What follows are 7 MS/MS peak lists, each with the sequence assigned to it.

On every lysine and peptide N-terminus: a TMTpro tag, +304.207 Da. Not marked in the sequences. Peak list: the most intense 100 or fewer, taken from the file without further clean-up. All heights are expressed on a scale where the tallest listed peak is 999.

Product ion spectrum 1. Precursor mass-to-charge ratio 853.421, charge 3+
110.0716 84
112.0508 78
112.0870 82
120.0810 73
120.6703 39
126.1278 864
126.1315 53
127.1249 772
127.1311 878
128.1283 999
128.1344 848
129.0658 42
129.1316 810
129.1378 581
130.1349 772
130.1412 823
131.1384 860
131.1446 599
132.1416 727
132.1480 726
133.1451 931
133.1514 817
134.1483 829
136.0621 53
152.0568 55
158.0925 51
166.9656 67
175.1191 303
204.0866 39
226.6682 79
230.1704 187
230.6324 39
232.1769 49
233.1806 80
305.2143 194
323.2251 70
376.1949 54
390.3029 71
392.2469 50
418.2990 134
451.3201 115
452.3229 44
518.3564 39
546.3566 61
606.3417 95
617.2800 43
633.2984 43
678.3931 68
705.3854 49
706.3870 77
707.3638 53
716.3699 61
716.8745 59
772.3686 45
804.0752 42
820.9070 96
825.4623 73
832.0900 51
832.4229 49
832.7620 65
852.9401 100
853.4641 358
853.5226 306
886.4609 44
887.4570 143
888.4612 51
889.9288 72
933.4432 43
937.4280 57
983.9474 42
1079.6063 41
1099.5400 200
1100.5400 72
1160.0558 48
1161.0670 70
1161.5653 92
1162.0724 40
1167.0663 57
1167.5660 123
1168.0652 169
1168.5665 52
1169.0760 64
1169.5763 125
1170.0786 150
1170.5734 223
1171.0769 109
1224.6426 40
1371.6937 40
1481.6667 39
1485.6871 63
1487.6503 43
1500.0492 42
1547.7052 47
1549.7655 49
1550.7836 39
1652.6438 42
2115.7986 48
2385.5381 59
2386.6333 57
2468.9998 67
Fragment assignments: y1+ +R at 175.12 | y3+ +NS at 376.19 | y5+ +QE at 633.30 | y12++ at 716.37 | y15++ +SME at 889.93 | y16++ +S at 933.44 | b1+ +I at 418.30 | b2+ +Q at 546.36 | y1-NH3+ at 158.09 | y6-NH3+ at 772.37 | y12-H2O++ at 707.36 | a1+ at 390.30 | precursor-CH4SO+++ at 832.09 | immonium R-NH3 at 112.09 | intact tag at 305.21 | reporter ion at 126.13 | reporter ion at 126.13 | reporter ion at 127.12 | reporter ion at 127.13 | reporter ion at 128.13 | reporter ion at 128.13 | reporter ion at 129.13 | reporter ion at 129.14 | reporter ion at 130.13 | reporter ion at 130.14 | reporter ion at 131.14 | reporter ion at 131.14 | reporter ion at 132.14 | reporter ion at 132.15 | reporter ion at 133.15 | reporter ion at 133.15 | reporter ion at 134.15 | y12++ 13C at 716.87 | precursor-CH4SO+++ 13C at 832.42 | precursor-CH4SO+++ 13C2 at 832.76
Plausible peptides:
  IQM[+15.9949]SSMESQNSLLRQENSR (0.98)
PTMs: oxidation on M3
Calculated monoisotopic mass: 2557.2549 Da
Taxon: Homo sapiens

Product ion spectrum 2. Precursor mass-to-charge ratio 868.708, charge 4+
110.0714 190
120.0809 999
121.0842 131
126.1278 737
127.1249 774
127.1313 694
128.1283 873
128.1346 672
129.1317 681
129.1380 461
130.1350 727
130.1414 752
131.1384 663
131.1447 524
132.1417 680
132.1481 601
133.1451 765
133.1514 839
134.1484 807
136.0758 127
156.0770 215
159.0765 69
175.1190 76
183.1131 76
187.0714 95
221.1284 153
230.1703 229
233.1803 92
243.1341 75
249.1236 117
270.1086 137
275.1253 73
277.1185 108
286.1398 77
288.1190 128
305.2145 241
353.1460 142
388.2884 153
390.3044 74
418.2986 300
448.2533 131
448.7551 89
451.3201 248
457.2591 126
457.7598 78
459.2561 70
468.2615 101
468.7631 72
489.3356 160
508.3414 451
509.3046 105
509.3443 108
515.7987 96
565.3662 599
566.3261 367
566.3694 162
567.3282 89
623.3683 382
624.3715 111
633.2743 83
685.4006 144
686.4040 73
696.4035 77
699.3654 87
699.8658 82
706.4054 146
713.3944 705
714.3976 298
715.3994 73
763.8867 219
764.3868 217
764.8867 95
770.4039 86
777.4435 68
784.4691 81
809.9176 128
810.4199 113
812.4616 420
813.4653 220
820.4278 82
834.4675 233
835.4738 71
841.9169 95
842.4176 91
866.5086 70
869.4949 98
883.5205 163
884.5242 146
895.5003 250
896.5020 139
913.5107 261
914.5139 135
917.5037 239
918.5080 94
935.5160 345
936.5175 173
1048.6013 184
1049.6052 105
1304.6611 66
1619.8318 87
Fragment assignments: y1+ +H at 156.08 | y5+ at 633.27 | y11++ at 841.92 | y24++++ at 764.39 | b1+ +I at 418.30 | b2+ +F at 565.37 | b5+ +PGD at 834.47 | b6+ +T at 935.52 | b7+ +I at 1048.60 | y2-H2O+ at 275.13 | y11-CH4SO++ at 809.92 | b6-H2O+ at 917.50 | a1+ at 390.30 | int(PGD) at 270.11 | int(GEV) at 286.14 | int(ETG) at 288.12 | immonium H at 110.07 | immonium F at 120.08 | intact tag at 305.21 | reporter ion at 126.13 | reporter ion at 127.12 | reporter ion at 127.13 | reporter ion at 128.13 | reporter ion at 128.13 | reporter ion at 129.13 | reporter ion at 129.14 | reporter ion at 130.14 | reporter ion at 130.14 | reporter ion at 131.14 | reporter ion at 131.14 | reporter ion at 132.14 | reporter ion at 132.15 | reporter ion at 133.15 | reporter ion at 133.15 | reporter ion at 134.15 | immonium F 13C at 121.08 | b2+ 13C at 566.37 | y11-CH4SO++ 13C at 810.42 | b5+ 13C at 835.47 | y11++ 13C at 842.42 | b6-H2O+ 13C at 918.51 | b6+ 13C at 936.52 | b7+ 13C at 1049.61
Plausible peptides:
  IFPGDTILETGEVIPPM[+15.9949]KEFPDQHH (0.90)
PTMs: oxidation on M17
Calculated monoisotopic mass: 3470.8041 Da
Taxon: Homo sapiens

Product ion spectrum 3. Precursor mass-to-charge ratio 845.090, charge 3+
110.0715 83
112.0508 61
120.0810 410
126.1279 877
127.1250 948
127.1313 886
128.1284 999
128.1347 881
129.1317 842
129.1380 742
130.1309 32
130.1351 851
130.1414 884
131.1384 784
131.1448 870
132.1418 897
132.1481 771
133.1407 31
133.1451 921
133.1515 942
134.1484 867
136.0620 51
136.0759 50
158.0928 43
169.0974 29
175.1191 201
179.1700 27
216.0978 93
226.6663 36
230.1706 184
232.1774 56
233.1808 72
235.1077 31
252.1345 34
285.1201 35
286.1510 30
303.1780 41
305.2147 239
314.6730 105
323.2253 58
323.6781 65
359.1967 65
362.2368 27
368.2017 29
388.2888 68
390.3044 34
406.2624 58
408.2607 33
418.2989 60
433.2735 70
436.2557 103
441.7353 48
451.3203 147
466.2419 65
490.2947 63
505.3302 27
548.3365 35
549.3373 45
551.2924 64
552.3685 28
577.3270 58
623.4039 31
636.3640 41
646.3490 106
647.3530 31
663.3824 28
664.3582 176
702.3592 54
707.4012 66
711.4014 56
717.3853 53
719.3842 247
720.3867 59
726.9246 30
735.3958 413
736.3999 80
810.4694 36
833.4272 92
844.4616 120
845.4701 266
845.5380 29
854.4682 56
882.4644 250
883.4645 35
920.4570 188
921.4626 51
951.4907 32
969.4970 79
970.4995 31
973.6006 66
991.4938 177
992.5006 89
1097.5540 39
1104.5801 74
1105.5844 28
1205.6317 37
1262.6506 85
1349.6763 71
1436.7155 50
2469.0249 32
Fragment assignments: y1+ +R at 175.12 | y2+ +Q at 303.18 | y4+ +TF at 551.29 | y6+ +PA at 719.38 | y7+ +N at 833.43 | y8+ +S at 920.46 | y9+ +A at 991.49 | y10+ +L at 1104.58 | y11+ +T at 1205.63 | y12+ +G at 1262.65 | y13+ +S at 1349.68 | y14+ +S at 1436.72 | b1+ +G at 362.24 | b2+ +A at 433.27 | b3+ +G at 490.29 | b4+ +S at 577.33 | b5+ +S at 664.36 | b6+ +A at 735.40 | b7+ +F at 882.46 | b8+ +S at 969.50 | b9+ +Q at 1097.55 | y1-NH3+ at 158.09 | y2-NH3+ at 286.15 | y6-NH3+ at 702.36 | b5-H2O+ at 646.35 | b6-H2O+ at 717.39 | b8-H2O+ at 951.49 | a5+ at 636.36 | a6+ at 707.40 | a7+ at 854.47 | int(PA) at 169.10 | int(SQ) at 216.10 | int(FS) at 235.11 | immonium F at 120.08 | intact tag at 305.21 | reporter ion at 126.13 | reporter ion at 127.13 | reporter ion at 127.13 | reporter ion at 128.13 | reporter ion at 128.13 | reporter ion at 129.13 | reporter ion at 129.14 | reporter ion at 130.13 | reporter ion at 130.14 | reporter ion at 130.14 | reporter ion at 131.14 | reporter ion at 131.14 | reporter ion at 132.14 | reporter ion at 132.15 | reporter ion at 133.14 | reporter ion at 133.15 | reporter ion at 133.15 | reporter ion at 134.15 | b5-H2O+ 13C at 647.35 | y6+ 13C at 720.39 | b6+ 13C at 736.40 | b7+ 13C at 883.46 | y8+ 13C at 921.46 | b8+ 13C at 970.50 | y9+ 13C at 992.50 | y10+ 13C at 1105.58
Plausible peptides:
  GAGSSAFSQSSGTLASNPATFQR (0.99)
PTMs: only the fixed ones
Calculated monoisotopic mass: 2532.2529 Da
Taxon: Homo sapiens

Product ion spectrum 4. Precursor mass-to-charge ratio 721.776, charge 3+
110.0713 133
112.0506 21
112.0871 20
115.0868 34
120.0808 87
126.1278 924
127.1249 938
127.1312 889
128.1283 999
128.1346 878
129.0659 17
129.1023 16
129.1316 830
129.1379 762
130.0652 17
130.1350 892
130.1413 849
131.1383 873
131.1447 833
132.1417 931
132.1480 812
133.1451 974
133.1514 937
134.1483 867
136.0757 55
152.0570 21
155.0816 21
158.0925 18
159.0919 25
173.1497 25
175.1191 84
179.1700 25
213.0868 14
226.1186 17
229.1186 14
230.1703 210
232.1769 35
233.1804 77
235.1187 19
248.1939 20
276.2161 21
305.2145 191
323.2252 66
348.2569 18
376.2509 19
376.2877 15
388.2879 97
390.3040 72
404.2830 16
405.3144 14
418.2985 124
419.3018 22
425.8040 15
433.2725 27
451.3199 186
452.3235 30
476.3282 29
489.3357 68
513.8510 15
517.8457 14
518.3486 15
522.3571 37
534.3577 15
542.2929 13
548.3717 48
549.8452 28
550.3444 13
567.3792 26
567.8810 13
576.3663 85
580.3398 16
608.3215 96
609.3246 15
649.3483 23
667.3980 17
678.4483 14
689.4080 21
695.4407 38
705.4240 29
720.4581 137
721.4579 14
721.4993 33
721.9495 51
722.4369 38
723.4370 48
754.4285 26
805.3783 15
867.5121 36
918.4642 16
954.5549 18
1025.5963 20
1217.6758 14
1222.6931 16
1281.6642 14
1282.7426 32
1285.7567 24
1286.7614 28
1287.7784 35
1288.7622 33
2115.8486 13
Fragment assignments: y1+ +K at 451.32 | y3+ +SE at 667.40 | y4+ +S at 754.43 | y5+ +L at 867.51 | b2++ +KL at 425.80 | b3++ +T at 476.33 | b4++ +M[+15.9949] at 549.85 | intact tag at 305.21 | reporter ion at 126.13 | reporter ion at 127.12 | reporter ion at 127.13 | reporter ion at 128.13 | reporter ion at 128.13 | reporter ion at 129.13 | reporter ion at 129.14 | reporter ion at 130.14 | reporter ion at 130.14 | reporter ion at 131.14 | reporter ion at 131.14 | reporter ion at 132.14 | reporter ion at 132.15 | reporter ion at 133.15 | reporter ion at 133.15 | reporter ion at 134.15 | y1+ 13C at 452.32 | b4++ 13C at 550.34
Plausible peptides:
  KLTM[+15.9949]VVLSSEK (0.90)
PTMs: oxidation on M4
Calculated monoisotopic mass: 2162.3166 Da
Taxon: Homo sapiens

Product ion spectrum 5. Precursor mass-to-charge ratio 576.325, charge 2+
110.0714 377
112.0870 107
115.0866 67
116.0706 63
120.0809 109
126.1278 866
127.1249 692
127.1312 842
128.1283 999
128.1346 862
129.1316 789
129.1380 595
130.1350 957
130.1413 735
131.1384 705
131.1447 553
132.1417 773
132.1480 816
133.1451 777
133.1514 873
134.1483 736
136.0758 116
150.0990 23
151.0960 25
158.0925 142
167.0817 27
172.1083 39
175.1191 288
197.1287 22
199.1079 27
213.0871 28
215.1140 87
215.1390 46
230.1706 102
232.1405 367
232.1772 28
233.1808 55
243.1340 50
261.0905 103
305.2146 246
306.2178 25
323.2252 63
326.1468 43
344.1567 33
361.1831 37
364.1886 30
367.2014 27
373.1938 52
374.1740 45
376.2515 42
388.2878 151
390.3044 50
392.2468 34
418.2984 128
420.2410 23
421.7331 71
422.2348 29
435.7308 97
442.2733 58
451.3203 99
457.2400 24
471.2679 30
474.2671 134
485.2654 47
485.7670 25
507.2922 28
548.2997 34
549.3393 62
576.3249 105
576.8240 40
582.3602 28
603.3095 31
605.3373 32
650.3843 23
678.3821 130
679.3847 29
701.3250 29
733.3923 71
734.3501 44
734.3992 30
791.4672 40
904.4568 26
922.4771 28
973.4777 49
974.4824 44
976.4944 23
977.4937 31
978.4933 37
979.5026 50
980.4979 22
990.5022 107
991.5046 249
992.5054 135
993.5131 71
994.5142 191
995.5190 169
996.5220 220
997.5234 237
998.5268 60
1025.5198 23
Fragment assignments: y1+ +R at 175.12 | y2+ +G at 232.14 | y3+ +E at 361.18 | y4+ +L at 474.27 | y5+ +E at 603.31 | y6+ +M at 734.35 | b1+ +I at 418.30 | b2+ +M at 549.34 | b3+ +E at 678.38 | b4+ +L at 791.47 | y1-NH3+ at 158.09 | y2-NH3+ at 215.11 | y3-NH3+ at 344.16 | y4-NH3+ at 457.24 | a1+ at 390.30 | a3+ at 650.38 | precursor++ at 576.32 | int(MEL) at 374.17 | immonium R-NH3 at 112.09 | intact tag at 305.21 | reporter ion at 126.13 | reporter ion at 127.12 | reporter ion at 127.13 | reporter ion at 128.13 | reporter ion at 128.13 | reporter ion at 129.13 | reporter ion at 129.14 | reporter ion at 130.14 | reporter ion at 130.14 | reporter ion at 131.14 | reporter ion at 131.14 | reporter ion at 132.14 | reporter ion at 132.15 | reporter ion at 133.15 | reporter ion at 133.15 | reporter ion at 134.15 | intact tag 13C at 306.22 | precursor++ 13C at 576.82 | b3+ 13C at 679.38
Plausible peptides:
  IMELEGR (0.99)
PTMs: only the fixed ones
Calculated monoisotopic mass: 1150.6341 Da
Taxon: Homo sapiens

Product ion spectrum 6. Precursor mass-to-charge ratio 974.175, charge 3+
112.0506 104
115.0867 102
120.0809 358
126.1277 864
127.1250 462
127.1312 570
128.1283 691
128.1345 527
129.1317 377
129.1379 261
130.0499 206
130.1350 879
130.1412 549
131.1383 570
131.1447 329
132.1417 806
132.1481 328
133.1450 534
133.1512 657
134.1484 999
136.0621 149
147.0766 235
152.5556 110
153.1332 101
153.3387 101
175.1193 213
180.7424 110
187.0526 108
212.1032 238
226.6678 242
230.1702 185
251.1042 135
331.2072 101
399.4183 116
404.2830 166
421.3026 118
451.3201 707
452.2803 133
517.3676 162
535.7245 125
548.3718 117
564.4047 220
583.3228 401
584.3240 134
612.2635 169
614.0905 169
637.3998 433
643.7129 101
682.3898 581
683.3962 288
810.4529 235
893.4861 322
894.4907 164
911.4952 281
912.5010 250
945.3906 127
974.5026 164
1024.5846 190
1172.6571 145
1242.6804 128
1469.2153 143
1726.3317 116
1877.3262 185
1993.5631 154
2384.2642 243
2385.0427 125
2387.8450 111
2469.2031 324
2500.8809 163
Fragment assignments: y1+ +K at 451.32 | y2+ +W at 637.40 | y19+ at 2469.20 | b1+ +F at 452.28 | b2+ +M at 583.32 | b3+ +V at 682.39 | b4+ +Q at 810.45 | b5+ +T at 911.50 | b6+ +I at 1024.58 | b8+ +FA at 1242.68 | b5-H2O+ at 893.49 | int(PN) at 212.10 | int(PPNTSD) at 612.26 | immonium F at 120.08 | reporter ion at 126.13 | reporter ion at 127.13 | reporter ion at 127.13 | reporter ion at 128.13 | reporter ion at 128.13 | reporter ion at 129.13 | reporter ion at 129.14 | reporter ion at 130.14 | reporter ion at 130.14 | reporter ion at 131.14 | reporter ion at 131.14 | reporter ion at 132.14 | reporter ion at 132.15 | reporter ion at 133.15 | reporter ion at 133.15 | reporter ion at 134.15 | b2+ 13C at 584.32 | b3+ 13C at 683.40 | b5-H2O+ 13C at 894.49 | b5+ 13C at 912.50
Plausible peptides:
  FMVQTIFAPPNTSDMEAVWK (0.90)
PTMs: only the fixed ones
Calculated monoisotopic mass: 2919.5160 Da
Taxon: Homo sapiens

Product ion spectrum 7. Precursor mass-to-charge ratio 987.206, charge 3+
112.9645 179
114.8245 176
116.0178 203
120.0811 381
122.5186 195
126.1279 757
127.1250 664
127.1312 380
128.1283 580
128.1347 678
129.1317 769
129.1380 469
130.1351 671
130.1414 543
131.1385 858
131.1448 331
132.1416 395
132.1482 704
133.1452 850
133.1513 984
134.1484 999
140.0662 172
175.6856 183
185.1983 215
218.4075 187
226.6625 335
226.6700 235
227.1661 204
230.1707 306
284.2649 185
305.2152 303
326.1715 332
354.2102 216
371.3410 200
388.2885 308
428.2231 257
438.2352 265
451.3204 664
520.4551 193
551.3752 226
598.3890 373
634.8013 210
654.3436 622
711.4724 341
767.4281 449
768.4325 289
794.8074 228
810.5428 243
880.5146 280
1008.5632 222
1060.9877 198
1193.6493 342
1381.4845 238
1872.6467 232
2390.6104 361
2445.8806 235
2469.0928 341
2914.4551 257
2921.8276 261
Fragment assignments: y1+ +K at 451.32 | y2+ +F at 598.39 | y3+ +I at 711.47 | y4+ +V at 810.54 | b3+ +YAD at 654.34 | b4+ +L at 767.43 | b5+ +L at 880.51 | b6+ +Q at 1008.56 | b8+ +AN at 1193.65 | int(PLD) at 326.17 | immonium F at 120.08 | intact tag at 305.22 | reporter ion at 126.13 | reporter ion at 127.13 | reporter ion at 127.13 | reporter ion at 128.13 | reporter ion at 128.13 | reporter ion at 129.13 | reporter ion at 129.14 | reporter ion at 130.14 | reporter ion at 130.14 | reporter ion at 131.14 | reporter ion at 131.14 | reporter ion at 132.14 | reporter ion at 132.15 | reporter ion at 133.15 | reporter ion at 133.15 | reporter ion at 134.15 | b4+ 13C at 768.43
Plausible peptides:
  YADLLQANPLDTGAMGDVVIFK (0.90)
PTMs: only the fixed ones
Calculated monoisotopic mass: 2958.6022 Da
Taxon: Homo sapiens

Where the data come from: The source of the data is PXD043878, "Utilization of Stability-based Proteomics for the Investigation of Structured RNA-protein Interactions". Source organism: Homo sapiens. Sample details: strain: LNCaP; material: nuclear lysate. The proteins had been digested by trypsin. MS/MS on Orbitrap Exploris 480, fragmentation by HCD.